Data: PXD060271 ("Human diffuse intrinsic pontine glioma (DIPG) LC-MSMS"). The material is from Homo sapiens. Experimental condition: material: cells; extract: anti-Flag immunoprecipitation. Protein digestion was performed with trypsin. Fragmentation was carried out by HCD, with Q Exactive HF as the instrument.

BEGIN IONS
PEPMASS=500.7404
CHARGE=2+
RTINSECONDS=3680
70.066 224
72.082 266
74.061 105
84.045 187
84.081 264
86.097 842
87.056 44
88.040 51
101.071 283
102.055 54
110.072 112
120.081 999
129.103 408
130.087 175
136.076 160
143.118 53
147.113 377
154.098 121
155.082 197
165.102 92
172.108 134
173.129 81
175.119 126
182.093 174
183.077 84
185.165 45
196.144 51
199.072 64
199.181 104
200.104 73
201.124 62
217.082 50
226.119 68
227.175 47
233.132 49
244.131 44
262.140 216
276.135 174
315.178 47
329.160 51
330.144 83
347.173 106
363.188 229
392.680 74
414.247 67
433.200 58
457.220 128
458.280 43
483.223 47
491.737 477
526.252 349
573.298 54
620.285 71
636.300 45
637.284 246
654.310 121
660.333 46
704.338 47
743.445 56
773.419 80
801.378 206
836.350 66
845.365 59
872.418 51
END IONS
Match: QAFQYTDK
Confidence: very strong, 99%
Other contenders: nothing close
Modified residues: none | Monoisotopic mass: 999.4662 Da | Explained intensity: 65% | Protein match: Peroxiredoxin-4 (PRDX4, Q13162) | Observed mass: 999.466 Da
Annotated peaks:
| m/z | ion |
|---|---|
| 74.061 | Imm-T |
| 84.045 | Imm-Q-NH3 |
| 84.081 | Imm-K-NH3 |
| 88.040 | Imm-D |
| 101.071 | a1 |
| 120.081 | Imm-F |
| 129.103 | y1-H2O |
| 130.087 | y1-NH3 |
| 136.076 | Imm-Y |
| 147.113 | y1 |
| 172.108 | a2 |
| 182.093 | b2-H2O |
| 183.077 | b2-NH3 |
| 199.072 | int TD-H2O |
| 200.104 | b2 |
| 217.082 | int TD |
| 244.131 | y2-H2O |
| 262.140 | y2 |
| 276.135 | int FQ |
| 329.160 | b3-H2O |
| 330.144 | b3-NH3 |
| 347.173 | b3 |
| 363.188 | y3 |
| 392.680 | y6-NH3++ |
| 457.220 | b4-H2O |
| 491.737 | prec-H2O++ |
| 526.252 | y4 |
| 620.285 | b5-H2O |
| 636.300 | y5-H2O |
| 637.284 | y5-NH3 |
| 654.310 | y5 |
| 801.378 | y6 |
| 872.418 | y7 |